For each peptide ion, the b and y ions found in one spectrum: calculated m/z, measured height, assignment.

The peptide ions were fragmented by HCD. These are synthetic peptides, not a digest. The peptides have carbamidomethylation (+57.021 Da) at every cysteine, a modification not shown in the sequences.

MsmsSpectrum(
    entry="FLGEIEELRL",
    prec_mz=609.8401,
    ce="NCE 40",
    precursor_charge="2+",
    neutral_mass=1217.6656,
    mass_to_charge=np.array([261.16, 288.20, 318.18, 401.29, 447.22, 530.33, 659.37, 772.46, 901.50, 958.52, 1071.60]),
    relInt=np.array([170, 100, 80, 220, 20, 120, 310, 290, 70, 999, 90]),
    assignment=["b2", "y2", "b3", "y3", "b4", "y4", "y5", "y6", "y7", "y8", "y9"]
)

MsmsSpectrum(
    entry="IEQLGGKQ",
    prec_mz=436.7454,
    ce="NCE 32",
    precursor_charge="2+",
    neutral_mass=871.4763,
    mass_to_charge=np.array([147.08, 195.11, 243.13, 275.17, 332.19, 371.19, 389.21, 502.30, 630.36, 759.40]),
    relInt=np.array([290, 30, 579, 280, 250, 380, 999, 609, 260, 430]),
    assignment=["y1", "y4^2", "b2", "y2", "y3", "b3", "y4", "y5", "y6", "y7"]
)

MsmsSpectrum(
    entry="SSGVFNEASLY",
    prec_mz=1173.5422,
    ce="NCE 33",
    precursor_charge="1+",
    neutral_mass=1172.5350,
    mass_to_charge=np.array([232.09, 295.17, 331.16, 478.23, 592.27, 696.32, 721.32, 792.35, 879.38, 992.47]),
    relInt=np.array([494, 118, 987, 540, 259, 82, 999, 435, 223, 82]),
    assignment=["b3", "y2", "b4", "b5", "b6", "y6", "b7", "b8", "b9", "b10"]
)

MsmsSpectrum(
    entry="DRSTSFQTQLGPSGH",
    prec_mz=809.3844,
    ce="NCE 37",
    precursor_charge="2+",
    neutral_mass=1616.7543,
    mass_to_charge=np.array([156.08, 213.10, 272.14, 300.13, 359.17, 397.18, 454.20, 460.22, 462.21, 547.25, 567.29, 694.32, 796.39, 822.37, 923.42, 1051.48, 1164.56, 1221.59]),
    relInt=np.array([999, 470, 40, 140, 30, 310, 450, 30, 40, 30, 120, 100, 40, 110, 70, 150, 60, 100]),
    assignment=["y1", "y2", "b2", "y3", "b3", "y4", "y5", "b4", "b8^2", "b5", "y6", "b6", "y8", "b7", "b8", "b9", "b10", "b11"]
)